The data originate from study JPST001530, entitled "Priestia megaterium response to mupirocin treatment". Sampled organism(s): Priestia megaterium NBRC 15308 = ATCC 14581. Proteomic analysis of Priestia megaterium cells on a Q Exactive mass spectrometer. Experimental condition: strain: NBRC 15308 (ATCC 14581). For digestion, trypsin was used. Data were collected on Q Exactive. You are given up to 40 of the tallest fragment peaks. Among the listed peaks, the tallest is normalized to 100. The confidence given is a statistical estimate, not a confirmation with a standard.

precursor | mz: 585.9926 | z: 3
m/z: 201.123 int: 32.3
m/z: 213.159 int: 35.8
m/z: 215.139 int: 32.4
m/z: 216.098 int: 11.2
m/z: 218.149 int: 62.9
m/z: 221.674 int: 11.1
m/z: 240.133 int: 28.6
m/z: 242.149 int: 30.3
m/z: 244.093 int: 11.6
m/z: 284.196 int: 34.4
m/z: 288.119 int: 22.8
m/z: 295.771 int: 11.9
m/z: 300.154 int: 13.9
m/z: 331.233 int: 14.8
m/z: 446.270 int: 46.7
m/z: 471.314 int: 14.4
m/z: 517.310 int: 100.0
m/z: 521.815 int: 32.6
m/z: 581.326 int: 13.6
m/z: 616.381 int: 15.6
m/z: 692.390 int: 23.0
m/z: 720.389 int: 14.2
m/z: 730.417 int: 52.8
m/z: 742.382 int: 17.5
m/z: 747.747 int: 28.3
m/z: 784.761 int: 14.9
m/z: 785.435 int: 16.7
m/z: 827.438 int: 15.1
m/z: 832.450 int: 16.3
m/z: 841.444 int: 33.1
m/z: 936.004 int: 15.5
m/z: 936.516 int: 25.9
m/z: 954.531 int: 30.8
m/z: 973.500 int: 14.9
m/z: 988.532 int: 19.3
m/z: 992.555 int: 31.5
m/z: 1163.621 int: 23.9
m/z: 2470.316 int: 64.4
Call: ALVVTADLNENVALSAR (confidence 90%)
PTMs: none; Formula: C75H130N22O26; Calculated monoisotopic mass: 1754.9527 Da; Matched intensity: 32%; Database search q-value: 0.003; Organism: Priestia megaterium; Precursor neutral mass: 1754.956 Da; Order not fixed by the main ion series: A1-V3, V4-L8, N9-E10, L14-R17
Fragment ions: 446.270 y4, 517.310 y5, 616.381 y6, 730.417 y7, 973.500 y9, 284.196 b3, 841.444 y8-H2O, 288.119 TAD internal, 300.154 ADL internal